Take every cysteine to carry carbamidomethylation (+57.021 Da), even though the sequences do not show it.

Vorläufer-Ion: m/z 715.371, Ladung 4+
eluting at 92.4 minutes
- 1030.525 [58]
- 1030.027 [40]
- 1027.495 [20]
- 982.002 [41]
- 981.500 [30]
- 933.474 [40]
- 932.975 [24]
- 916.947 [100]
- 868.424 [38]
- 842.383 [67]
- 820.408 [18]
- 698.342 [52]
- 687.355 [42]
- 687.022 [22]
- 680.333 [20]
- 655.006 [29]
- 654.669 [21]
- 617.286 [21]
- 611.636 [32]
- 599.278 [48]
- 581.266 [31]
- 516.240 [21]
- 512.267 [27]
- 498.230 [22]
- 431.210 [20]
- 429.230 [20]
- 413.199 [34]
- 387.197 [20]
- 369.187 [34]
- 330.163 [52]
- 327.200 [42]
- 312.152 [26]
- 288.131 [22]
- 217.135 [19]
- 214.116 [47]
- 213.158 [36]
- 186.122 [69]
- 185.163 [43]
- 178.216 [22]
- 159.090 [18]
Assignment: NVIVNMEPPPQTVAELVGKPSHQMSR
ID confidence: probable
Chemical formula: C123H204N36O38S2
Monoisotopic mass: 2857.4579 Da
Bonds covered: 7 of 25
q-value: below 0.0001
Source protein: Tyrosine-protein phosphatase non-receptor type 13 (PTPN13, Q12923)
Organism: Homo sapiens
Order not shown by the fragments: N1-V2, V4-E7, P10-V17, G18-K19, P20-R26
Fragment assignments: 842.383 y7 | 1027.495 y9 +GK | 932.975 y17^2 | 981.500 y18^2 +P | 654.669 y18^3 | 1030.027 y19^2 +P | 687.022 y19^3 | 214.116 b2 +NV | 327.200 b3 +I | 186.122 a2 | 655.006 y18^3 isotope | 687.355 y19^3 isotope | 933.474 y17^2 isotope | 982.002 y18^2 isotope | 1030.525 y19^2 isotope

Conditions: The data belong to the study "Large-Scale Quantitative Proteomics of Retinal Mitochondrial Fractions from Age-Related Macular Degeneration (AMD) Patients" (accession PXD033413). The biological material was derived from Homo sapiens. Conditions of this sample: material: retinal pigment epithelium, organelle-enriched fraction; clinical group: early AMD (Minnesota Grading System stage 2). The sample was digested using trypsin. Which instrument? Orbitrap Fusion Lumos.